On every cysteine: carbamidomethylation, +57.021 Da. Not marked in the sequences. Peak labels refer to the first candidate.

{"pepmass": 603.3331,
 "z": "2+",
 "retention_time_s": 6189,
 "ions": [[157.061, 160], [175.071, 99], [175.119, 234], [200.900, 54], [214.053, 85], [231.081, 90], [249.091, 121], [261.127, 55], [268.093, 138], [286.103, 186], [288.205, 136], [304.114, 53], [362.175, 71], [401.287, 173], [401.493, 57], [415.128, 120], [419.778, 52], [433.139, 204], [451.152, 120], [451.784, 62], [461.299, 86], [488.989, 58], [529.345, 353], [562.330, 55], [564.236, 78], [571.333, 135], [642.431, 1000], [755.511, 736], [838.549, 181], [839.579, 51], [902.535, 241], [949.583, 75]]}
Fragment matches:
- y1 +R, 175.119
- y2 +L, 288.205
- y3 +L, 401.287
- y4 +Q, 529.345
- y5 +L, 642.431
- y6 +I, 755.511
- y7 +M[Oxidation], 902.535
- y7 2+, 451.784
- b3 +DST, 304.114
- b4 +M[Oxidation], 451.152
- b5 +I, 564.236
- y7-CH4SO, 838.549
- y7-CH4SO 2+, 419.778
- b3-H2O, 286.103
- b4-H2O, 433.139
- a2, 175.071
- precursor-CH4SO 2+, 571.333
- int TM[Oxidation]-H2O, 231.081
- int TM[Oxidation], 249.091
- int M[Oxidation]I, 261.127
- int TM[Oxidation]I, 362.175
Possible identities:
1. DSTM[Oxidation]ILQLLR - very high
PTMs: oxidation on M4
Theoretical neutral mass: 1204.6486 Da
Precursor error: +2.6 ppm
Bonds covered: 7 of 9
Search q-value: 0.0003
Protein: 14-3-3 domain-containing protein (RvY_03505-1, A0A1D1URP4)
Protein's organism: Ramazzottius varieornatus
Measured neutral mass: 1204.652 Da
Order not fixed by the main ion series: D1-T3

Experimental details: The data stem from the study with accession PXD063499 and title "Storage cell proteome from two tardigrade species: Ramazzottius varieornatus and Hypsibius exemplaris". The study covers Ramazzottius varieornatus and Hypsibius exemplaris. Recorded for this sample: material: storage cells; treatment: starved 48 h. Protease for the digest: trypsin. Fragmentation by HCD; spectra measured on Orbitrap Exploris 480.